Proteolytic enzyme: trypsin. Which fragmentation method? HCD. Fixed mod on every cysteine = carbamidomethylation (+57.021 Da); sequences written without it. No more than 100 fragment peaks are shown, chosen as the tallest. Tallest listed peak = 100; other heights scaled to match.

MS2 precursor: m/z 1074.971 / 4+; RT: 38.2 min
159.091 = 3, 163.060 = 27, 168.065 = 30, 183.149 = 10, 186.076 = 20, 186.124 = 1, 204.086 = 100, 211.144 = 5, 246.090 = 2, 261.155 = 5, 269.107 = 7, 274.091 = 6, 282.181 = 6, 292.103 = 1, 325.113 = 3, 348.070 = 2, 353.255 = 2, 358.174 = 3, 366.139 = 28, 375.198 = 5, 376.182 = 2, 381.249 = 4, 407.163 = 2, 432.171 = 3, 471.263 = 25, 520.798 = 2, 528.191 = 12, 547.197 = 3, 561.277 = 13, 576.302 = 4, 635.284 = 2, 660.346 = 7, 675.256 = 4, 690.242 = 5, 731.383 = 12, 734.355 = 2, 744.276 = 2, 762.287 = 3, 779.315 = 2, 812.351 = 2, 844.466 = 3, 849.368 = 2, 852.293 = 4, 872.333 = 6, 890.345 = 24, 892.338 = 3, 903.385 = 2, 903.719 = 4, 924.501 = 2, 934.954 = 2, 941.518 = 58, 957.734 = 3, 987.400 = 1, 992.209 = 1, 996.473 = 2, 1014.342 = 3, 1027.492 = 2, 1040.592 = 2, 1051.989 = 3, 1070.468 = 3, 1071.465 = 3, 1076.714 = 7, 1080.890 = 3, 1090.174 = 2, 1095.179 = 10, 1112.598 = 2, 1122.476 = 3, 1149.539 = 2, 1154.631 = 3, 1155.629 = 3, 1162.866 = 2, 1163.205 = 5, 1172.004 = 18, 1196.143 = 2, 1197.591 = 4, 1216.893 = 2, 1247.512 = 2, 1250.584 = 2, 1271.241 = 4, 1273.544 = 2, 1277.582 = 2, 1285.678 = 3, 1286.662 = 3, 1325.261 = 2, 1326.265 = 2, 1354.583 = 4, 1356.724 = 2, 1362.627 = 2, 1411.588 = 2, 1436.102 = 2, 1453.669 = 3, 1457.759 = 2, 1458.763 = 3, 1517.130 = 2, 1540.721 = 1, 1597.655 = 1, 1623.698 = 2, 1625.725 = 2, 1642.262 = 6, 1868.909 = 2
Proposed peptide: MHYDQSQPPYYNVTAMNVPIAVWNGGK with an N-glycan of about 1216 Da, composition not settled 0.90
Observed mass: 4295.855 Da
Fragment ions:
159.091 → imm W
168.065 → HexNAc-2H2O
183.149 → int(PI-CO)
186.076 → HexNAc-H2O
186.124 → y2-H2O
204.086 → HexNAc
211.144 → int(PI)
246.090 → int(MN)
261.155 → y3
269.107 → b2
282.181 → int(PIA)
358.174 → y4-NH3
366.139 → HexHexNAc
375.198 → y4
381.249 → int(VPIA)
432.171 → b3
471.263 → y9^2+
520.798 → y10^2+
528.191 → Hex2HexNAc
547.197 → b4
561.277 → y5
635.284 → int(PPYYN)
660.346 → y6
675.256 → b5
731.383 → y7
734.355 → int(PPYYNV)
744.276 → b6-H2O
762.287 → b6
812.351 → b13^2+
844.466 → y8
872.333 → b7-H2O
890.345 → b7
924.501 → y9-NH3
941.518 → y9
987.400 → b8
1027.492 → Y0^3+
1040.592 → y10
1070.468 → b18^2+
1095.179 → Y1^3+
1154.631 → y11
1155.629 → y11 iso1
1162.866 → Y2^3+
1163.205 → Y2^3+ iso1
1216.893 → Y3^3+
1247.512 → b10
1285.678 → y12
1457.759 → y14
1458.763 → y14 iso1
1540.721 → Y0^2+
1623.698 → b13
1642.262 → Y1^2+